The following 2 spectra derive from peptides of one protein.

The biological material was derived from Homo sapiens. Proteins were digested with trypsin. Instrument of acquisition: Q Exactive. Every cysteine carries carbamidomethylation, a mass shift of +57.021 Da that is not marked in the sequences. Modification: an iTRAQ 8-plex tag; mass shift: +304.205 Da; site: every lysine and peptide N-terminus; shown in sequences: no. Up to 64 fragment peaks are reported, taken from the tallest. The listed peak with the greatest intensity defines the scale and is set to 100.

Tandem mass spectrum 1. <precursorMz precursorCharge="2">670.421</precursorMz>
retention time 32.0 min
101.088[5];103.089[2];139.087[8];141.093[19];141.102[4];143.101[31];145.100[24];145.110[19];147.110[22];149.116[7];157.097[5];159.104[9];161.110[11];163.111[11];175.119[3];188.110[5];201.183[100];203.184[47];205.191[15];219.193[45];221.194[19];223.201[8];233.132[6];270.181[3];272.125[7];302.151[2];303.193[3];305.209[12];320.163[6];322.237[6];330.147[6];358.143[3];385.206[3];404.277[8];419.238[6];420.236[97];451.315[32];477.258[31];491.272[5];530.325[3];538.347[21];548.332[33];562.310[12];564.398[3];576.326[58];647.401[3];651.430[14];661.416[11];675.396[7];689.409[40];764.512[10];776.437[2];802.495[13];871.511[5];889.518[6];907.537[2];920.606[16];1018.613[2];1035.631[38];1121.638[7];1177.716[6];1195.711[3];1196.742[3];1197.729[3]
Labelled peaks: 451.315: y1 +K | 538.347: y2 +S | 651.430: y3 +L | 764.512: y4 +I | 920.606: y6 +GV | 420.236: b1 +N[Deamidated] | 477.258: b2 +G | 576.326: b3 +V | 689.409: b4 +I | 802.495: b5 +L | 889.518: b6 +S | 871.511: b6-H2O | 548.332: a3 | 661.416: precursor-H2O 2+ | 270.181: internal GVI | 305.209: tag ion
Sequence: N[Deamidated]GVILSK, 99%

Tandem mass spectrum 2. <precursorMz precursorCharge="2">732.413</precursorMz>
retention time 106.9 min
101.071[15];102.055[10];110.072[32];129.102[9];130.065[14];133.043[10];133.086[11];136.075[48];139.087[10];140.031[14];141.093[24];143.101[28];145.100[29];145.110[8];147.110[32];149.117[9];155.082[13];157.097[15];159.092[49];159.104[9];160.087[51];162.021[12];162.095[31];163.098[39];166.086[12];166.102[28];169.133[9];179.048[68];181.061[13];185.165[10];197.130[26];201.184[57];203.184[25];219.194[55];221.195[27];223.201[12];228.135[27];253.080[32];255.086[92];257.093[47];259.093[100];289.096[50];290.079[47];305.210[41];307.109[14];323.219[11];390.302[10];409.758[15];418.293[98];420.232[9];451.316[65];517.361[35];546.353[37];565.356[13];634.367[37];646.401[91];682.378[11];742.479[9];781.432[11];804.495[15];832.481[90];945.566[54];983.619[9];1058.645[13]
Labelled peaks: 179.048: y1 +C | 307.109: y2 +Q | 418.293: b1 +L | 517.361: b2 +V | 646.401: b3 +E | 832.481: b4 +W | 945.566: b5 +I | 1058.645: b6 +I | 289.096: y2-H2O | 290.079: y2-NH3 | 390.302: a1 | 101.071: Imm-Q | 102.055: Imm-E | 133.043: Imm-C(cam) | 159.092: Imm-W | 305.210: tag ion
Sequence: LVEWIIVQC, 99%

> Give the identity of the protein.
Transgelin (TAGLN, Q01995).

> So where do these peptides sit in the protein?
LVEWIIVQC (30-38), NGVILSK (58-64).

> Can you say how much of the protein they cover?
A total of 16 of 201 residues (8%).